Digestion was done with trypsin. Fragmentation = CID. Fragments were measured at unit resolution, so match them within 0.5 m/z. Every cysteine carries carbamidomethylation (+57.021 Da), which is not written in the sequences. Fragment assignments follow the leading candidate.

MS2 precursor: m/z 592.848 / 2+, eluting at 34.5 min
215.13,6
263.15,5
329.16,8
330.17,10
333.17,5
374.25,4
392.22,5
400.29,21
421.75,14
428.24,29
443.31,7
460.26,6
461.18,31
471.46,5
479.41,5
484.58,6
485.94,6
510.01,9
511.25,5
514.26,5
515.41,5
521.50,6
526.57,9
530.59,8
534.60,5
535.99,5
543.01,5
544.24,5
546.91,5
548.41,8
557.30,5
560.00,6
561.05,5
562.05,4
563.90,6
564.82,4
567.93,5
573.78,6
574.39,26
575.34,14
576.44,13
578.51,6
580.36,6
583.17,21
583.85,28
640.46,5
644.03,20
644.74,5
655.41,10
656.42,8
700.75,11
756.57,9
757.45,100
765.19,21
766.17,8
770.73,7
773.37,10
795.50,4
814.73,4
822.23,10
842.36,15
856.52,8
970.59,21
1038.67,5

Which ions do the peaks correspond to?
215.13: b2+, 329.16: b3+, 333.17: y3+, 400.29: a4+, 428.24: b4+, 583.85: p-H2O++, 640.46: b6+, 757.45: y7+, 856.52: y8+, 970.59: y9+, 1038.67: b10+

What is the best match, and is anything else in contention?
1. LTNVPDIVSVK	almost certain, 99%

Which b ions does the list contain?
b2, b3, b4, b6 and b10.

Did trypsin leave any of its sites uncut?
The peptide contains none.

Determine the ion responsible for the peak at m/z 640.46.
What appears at m/z 640.46 is b6+, namely the first 6 residues (LTNVPD), charge 1+.

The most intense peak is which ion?
The peak at m/z 757.45 comes from y7+, that is, the last 7 residues (PDIVSVK), charge 1+.